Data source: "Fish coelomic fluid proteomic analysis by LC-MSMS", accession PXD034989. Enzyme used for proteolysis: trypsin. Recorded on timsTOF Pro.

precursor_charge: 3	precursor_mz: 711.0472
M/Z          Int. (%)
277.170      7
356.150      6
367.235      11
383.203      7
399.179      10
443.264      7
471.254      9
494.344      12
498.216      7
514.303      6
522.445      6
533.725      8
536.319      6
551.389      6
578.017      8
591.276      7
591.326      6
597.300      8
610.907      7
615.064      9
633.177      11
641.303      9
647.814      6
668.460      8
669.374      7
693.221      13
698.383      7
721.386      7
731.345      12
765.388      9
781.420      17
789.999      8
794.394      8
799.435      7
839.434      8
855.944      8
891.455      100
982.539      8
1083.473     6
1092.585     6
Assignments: y4 at 536.319 | y6 at 794.394 | y7 at 891.455 | b7 at 698.383 | b8 at 799.435 | b4-H2O at 367.235 | b8-H2O at 781.420
Call: ALSLQANTISQLPEEIFTR (prob. 90%)
Molecular formula: C94H155N25O31
Precursor error: -5.8 ppm
Share of listed intensity explained: 37%
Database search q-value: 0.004
Precursor neutral mass: 2130.120 Da